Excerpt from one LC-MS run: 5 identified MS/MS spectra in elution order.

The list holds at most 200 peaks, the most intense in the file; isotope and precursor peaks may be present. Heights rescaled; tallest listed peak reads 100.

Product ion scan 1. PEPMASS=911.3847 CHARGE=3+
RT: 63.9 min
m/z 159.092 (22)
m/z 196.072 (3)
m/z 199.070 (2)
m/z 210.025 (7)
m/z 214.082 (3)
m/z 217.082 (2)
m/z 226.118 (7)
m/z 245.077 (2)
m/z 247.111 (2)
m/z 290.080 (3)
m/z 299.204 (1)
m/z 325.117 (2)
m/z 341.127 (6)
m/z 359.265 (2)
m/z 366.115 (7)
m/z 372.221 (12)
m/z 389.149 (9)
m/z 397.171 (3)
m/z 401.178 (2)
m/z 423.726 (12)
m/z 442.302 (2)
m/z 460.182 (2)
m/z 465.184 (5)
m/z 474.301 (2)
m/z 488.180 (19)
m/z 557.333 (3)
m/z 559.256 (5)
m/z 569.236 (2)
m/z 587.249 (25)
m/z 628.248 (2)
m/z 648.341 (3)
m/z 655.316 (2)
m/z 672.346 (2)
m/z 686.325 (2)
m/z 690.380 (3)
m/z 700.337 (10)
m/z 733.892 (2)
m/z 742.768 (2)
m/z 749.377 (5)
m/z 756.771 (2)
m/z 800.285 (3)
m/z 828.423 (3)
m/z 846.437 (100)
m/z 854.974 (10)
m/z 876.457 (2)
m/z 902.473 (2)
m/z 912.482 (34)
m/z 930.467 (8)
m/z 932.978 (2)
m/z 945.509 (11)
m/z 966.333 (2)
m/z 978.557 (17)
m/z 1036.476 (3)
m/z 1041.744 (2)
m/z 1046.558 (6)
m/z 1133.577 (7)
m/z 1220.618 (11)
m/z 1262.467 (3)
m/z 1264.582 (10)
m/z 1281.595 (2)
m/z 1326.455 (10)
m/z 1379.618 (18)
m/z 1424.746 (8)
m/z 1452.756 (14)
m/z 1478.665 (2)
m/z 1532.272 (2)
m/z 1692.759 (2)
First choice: GSSEM[Oxidation]DC[Carbamidomethyl]NDKGEWSSTVPTC[Carbamidomethyl]EVIK, probability 90%
Explained peaks: 159.092 = imm(W), 199.070 = int(SE-H2O), 214.082 = b3-H2O+, 217.082 = int(SE), 290.080 = int(C[Carbamidomethyl]E), 359.265 = y3+, 389.149 = int(C[Carbamidomethyl]EV), 423.726 = y7++, 460.182 = int(GEWS), 488.180 = int(PTC[Carbamidomethyl]E), 587.249 = int(PTC[Carbamidomethyl]EV), 648.341 = y5+, 700.337 = int(PTC[Carbamidomethyl]EVI), 749.377 = y6+, 756.771 = b13++, 800.285 = b14++, 828.423 = y7-H2O+, 846.437 = y7+, 945.509 = y8+, 1046.558 = y9+, 1133.577 = y10+, 1220.618 = y11+, 1326.455 = b12+

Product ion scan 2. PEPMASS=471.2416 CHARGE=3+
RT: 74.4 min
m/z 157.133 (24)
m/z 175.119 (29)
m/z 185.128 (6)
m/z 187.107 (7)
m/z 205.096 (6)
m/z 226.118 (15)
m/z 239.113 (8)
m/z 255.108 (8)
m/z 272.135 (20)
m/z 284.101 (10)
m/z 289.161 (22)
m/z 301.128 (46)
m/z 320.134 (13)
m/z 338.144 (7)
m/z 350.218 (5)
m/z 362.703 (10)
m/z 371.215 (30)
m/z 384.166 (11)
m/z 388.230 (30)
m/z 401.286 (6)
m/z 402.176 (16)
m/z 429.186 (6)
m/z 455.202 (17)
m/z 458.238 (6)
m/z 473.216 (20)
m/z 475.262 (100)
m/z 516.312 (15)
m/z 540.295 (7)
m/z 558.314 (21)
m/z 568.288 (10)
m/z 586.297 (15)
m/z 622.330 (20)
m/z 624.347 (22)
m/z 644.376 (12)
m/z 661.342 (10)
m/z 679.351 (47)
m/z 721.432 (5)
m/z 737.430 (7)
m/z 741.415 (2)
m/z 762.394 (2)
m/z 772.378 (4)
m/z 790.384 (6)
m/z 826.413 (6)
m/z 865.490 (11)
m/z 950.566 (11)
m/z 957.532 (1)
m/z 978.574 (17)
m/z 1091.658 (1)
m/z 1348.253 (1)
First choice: YHTAIFGFSVNR, probability 99%
Explained peaks: 157.133 = int(AI-CO), 175.119 = y1+, 185.128 = int(AI), 187.107 = int(SV), 205.096 = int(FG), 239.113 = int(HT), 272.135 = y2-NH3+, 289.161 = y2+, 301.128 = b2+, 384.166 = b3-H2O+, 388.230 = y3+, 402.176 = b3+, 455.202 = b4-H2O+, 458.238 = y4-NH3+, 473.216 = b4+, 475.262 = y4+, 568.288 = b5-H2O+, 586.297 = b5+, 622.330 = y5+, 661.342 = y6-H2O+, 679.351 = y6+, 762.394 = a7+, 772.378 = b7-H2O+, 790.384 = b7+, 826.413 = y7+

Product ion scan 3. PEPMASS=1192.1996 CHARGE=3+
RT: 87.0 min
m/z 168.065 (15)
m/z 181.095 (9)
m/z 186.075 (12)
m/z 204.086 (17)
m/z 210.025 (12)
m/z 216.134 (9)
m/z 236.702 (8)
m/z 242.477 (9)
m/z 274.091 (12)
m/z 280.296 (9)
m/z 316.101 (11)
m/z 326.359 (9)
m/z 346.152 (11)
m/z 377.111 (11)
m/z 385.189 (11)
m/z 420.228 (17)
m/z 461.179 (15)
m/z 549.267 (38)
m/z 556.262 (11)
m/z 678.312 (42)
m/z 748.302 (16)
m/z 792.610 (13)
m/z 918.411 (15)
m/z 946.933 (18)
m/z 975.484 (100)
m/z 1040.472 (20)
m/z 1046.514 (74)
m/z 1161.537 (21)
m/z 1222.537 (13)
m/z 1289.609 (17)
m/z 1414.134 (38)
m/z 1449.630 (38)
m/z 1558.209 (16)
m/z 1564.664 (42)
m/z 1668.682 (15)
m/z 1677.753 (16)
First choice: GKC[Carbamidomethyl]DTWTINSFADGESKIDC[Carbamidomethyl]QDAPTVEEC[Carbamidomethyl]IK, probability 90%
Explained peaks: 216.134 = int(SK), 346.152 = b3+, 377.111 = int(C[Carbamidomethyl]DT), 420.228 = y3+, 461.179 = b4+, 549.267 = y4+, 556.262 = int(PTVEE), 678.312 = y5+, 748.302 = b6+, 946.933 = y16++, 975.484 = y8+, 1046.514 = y9+, 1161.537 = y10+, 1289.609 = y11+, 1414.134 = y25++, 1449.630 = y12+, 1564.664 = y13+, 1677.753 = y14+

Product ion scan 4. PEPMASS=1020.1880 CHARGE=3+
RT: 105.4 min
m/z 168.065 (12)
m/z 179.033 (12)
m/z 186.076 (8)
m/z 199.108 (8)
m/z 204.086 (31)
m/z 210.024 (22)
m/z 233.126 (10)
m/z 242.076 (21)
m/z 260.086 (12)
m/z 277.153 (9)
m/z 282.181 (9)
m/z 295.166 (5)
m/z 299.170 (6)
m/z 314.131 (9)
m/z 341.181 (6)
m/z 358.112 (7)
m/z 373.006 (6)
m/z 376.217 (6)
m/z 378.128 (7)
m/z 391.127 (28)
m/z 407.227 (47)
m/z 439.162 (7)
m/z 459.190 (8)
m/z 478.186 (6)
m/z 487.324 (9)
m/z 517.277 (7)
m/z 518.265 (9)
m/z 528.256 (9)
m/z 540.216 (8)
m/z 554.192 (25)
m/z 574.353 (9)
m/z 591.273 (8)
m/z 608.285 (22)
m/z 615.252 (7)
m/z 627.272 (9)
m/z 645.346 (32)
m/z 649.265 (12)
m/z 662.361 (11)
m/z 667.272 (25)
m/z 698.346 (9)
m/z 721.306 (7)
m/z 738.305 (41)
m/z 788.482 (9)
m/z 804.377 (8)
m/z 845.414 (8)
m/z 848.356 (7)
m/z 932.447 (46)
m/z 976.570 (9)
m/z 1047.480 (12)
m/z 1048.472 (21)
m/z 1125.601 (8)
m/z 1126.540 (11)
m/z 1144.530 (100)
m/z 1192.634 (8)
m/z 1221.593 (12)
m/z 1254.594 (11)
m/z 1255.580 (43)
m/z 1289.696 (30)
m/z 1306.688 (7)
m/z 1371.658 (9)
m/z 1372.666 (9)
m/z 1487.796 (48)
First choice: GSAC[Carbamidomethyl]ASVQVALHYNIPTPTDSTTLSIQVK, probability 90%
Explained peaks: 358.112 = b4-H2O+, 487.324 = y4+, 574.353 = y5+, 615.252 = b7-H2O+, 645.346 = y12++, 788.482 = y7+, 976.570 = y9+, 1192.634 = y11+, 1289.696 = y12+, 1306.688 = y24++, 1487.796 = y14+

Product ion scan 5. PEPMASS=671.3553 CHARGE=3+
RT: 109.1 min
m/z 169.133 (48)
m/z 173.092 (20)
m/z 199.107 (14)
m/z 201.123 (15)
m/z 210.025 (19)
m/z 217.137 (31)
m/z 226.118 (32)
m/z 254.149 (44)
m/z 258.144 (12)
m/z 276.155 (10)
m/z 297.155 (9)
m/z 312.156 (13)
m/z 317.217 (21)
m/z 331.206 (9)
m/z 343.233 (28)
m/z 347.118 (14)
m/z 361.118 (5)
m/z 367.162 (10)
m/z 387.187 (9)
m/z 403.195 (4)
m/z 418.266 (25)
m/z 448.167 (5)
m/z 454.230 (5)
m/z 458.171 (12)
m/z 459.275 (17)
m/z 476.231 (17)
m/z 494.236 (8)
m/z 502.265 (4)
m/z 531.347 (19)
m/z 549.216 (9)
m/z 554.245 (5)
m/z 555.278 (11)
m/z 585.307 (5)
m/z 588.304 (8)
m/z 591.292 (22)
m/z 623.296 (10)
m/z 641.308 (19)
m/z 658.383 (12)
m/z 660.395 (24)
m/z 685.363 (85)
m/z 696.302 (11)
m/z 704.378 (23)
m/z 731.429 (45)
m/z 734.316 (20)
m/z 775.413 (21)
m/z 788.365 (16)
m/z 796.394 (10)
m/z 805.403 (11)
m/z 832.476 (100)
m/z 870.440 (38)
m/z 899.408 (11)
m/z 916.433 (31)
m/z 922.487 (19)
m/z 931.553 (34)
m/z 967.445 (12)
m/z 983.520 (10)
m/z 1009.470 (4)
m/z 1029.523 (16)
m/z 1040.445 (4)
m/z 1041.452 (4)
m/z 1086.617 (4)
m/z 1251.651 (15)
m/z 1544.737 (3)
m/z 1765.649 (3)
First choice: EHLNFFQLLGQPEINGR, probability 90%
Explained peaks: 312.156 = b5-H2O++, 454.230 = int(PEIN), 459.275 = y4+, 476.231 = b4-H2O+, 494.236 = b4+, 588.304 = y5+, 623.296 = b5-H2O+, 641.308 = b5+, 685.363 = y6+, 788.365 = b6+, 796.394 = y7-NH3+, 870.440 = y8+, 899.408 = b7-NH3+, 916.433 = b7+, 983.520 = y9+, 1029.523 = b8+
Probably mixed in: ATVFTTSGSDIVTAELTGIK, 3+, precursor 671.02. Ions: 173.092 = b2+, 317.217 = y3+, 418.266 = y4+, 531.347 = y5+, 660.395 = y6+, 731.429 = y7+, 832.476 = y8+

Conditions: The sample is from Salmo salar. Recorded for this sample: material: blood plasma. Proteolytic enzyme: trypsin. The experiment used Q Exactive as its mass spectrometer.